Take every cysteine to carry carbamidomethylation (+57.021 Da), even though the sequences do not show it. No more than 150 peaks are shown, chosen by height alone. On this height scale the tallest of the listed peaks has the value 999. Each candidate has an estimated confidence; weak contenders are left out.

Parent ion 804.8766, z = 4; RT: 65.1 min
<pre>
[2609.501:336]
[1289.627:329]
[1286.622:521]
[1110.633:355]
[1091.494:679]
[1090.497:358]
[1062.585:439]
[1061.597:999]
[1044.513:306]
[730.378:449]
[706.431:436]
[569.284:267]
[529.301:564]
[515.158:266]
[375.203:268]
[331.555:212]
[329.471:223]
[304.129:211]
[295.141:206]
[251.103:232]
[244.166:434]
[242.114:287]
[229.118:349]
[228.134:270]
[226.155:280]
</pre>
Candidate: QVFPDHYIHLGGDEVSFACWQSNPDVAK (60%) / something else (40%)
Neutral mass: 3215.477 Da
Identified fragments:
y5: 529.301
y7: 730.378
y9: 1044.513
b2: 228.134
b3: 375.203
b9++: 569.284
b11-H2O: 1289.627

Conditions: Taxon: Elysia crispata. Sample conditions: material: mucus; time: adult. Digested with trypsin. Spectra were acquired by HCD fragmentation; the instrument was Q Exactive.